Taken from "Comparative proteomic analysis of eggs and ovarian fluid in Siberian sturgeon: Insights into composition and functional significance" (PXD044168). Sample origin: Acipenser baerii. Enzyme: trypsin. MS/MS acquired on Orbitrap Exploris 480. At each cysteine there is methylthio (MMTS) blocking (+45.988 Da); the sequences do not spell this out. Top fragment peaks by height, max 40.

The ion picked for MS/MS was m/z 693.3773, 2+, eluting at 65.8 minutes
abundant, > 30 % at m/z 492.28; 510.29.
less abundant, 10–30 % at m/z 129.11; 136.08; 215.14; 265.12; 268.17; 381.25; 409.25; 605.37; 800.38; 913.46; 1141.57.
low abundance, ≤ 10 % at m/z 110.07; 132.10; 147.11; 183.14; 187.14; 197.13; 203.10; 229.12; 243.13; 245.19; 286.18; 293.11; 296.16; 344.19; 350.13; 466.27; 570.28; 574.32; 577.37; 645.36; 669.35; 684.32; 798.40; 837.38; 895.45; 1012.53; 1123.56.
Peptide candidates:
1. TKNPETEIVEIL, 0.99
Modified residues: none | Formula: C61H104N14O22 | Monoisotopic mass: 1384.7450 Da | Backbone bonds with an ion: 6 of 11 | Neutral mass: 1384.740 Da | Order not shown by the fragments: T1-N3, P4-E7
What each peak is: [(132.10, "y(1)"), (245.19, "y(2)"), (344.19, "b(3)"), (570.28, "internal-PETEI"), (800.38, "b(7)"), (895.45, "b(8)-H2O"), (913.46, "b(8)"), (1012.53, "b(9)"), (1123.56, "b(10)-H2O"), (1141.57, "b(10)")]